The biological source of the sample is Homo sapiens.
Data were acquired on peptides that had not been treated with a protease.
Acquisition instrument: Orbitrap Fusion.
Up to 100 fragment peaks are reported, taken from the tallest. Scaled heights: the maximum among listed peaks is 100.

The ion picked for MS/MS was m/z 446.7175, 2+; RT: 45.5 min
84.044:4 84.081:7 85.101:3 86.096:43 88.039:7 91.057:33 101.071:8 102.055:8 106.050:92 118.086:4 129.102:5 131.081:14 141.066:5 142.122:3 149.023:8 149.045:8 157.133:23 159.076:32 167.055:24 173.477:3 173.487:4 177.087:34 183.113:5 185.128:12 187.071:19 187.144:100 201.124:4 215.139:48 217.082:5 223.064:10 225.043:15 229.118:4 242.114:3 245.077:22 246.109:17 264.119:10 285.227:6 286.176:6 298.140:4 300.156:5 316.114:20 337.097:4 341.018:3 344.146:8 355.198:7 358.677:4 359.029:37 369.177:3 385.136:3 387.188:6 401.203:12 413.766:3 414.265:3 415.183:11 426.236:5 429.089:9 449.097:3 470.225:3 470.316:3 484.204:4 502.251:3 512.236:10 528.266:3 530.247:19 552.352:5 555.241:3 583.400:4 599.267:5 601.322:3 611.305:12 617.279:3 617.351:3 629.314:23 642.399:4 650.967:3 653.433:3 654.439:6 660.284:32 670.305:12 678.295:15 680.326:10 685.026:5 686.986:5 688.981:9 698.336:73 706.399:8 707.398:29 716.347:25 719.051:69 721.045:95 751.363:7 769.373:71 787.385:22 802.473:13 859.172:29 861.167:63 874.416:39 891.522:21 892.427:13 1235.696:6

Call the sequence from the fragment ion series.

Given a precursor m/z of 446.7175 and a charge of 2+, the neutral mass equals 891.420 Da.

y ladder, starting at 19.018 for water plus a proton, read from the C-terminus:
y1 106.050: +87.032 = S
y2 177.087: +71.037 = A
y3 264.119: +87.032 = S
y? 678.295: +414.176 = a stretch that the mass alone does not identify
Taking the last y ion from MH+ leaves 214.13 = a gap that fits L/I + T (order open)

b fragments, read from the N-terminus, starting with one proton (1.007):
b2 215.139: +214.132 = a gap that fits L/I + T (order open)
b3 286.176: +71.037 = A
b4 401.203: +115.027 = D
b5 530.247: +129.044 = E
b6 629.314: +99.067 = V
b7 716.347: +87.033 = S
b8 787.385: +71.038 = A
Beyond the last b ion, up to the whole peptide (MH+, less water): 87.03 = S

Result: [214.132]ADEVSAS, incomplete where a mass is shown.

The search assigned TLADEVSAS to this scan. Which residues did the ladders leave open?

214.132 = TL (calculated 214.132)
The peptide's calculated mass is 891.419 Da.

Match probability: 99%
Assigned peaks:
| m/z | ion |
|---|---|
| 187.144 | a_2 |
| 106.050 | y_1 |
| 698.336 | b_7-H2O |
| 769.373 | b_8-H2O |
| 215.139 | b_2 |
| 86.096 | L/I immonium |
| 177.087 | y_2 |
| 660.284 | y_7-H2O |
| 159.076 | y_2-H2O |
| 716.347 | b_7 |
| 157.133 | internal LA-CO |
| 629.314 | b_6 |
| 245.077 | internal DE |
| 787.385 | b_8 |
| 316.114 | internal ADE |
| 187.071 | internal AD |
| 530.247 | b_5 |
| 246.109 | y_3-H2O |
| 678.295 | y_7 |
| 892.427 | p |
| 611.305 | b_6-H2O |
| 185.128 | internal LA |
| 401.203 | b_4 |
| 415.183 | internal ADEV |
| 264.119 | y_3 |
| 512.236 | b_5-H2O |
| 102.055 | E immonium |
| 344.146 | internal DEV |
| 88.039 | y_1-H2O |
| 387.188 | internal EVSA |
| 286.176 | b_3 |
| 300.156 | internal LAD |
| 217.082 | internal DE-CO |
| 201.124 | internal EV-CO |
| 229.118 | internal EV |
| 84.044 | E-H2O immonium |
| 601.322 | a_6 |
| 502.251 | a_5 |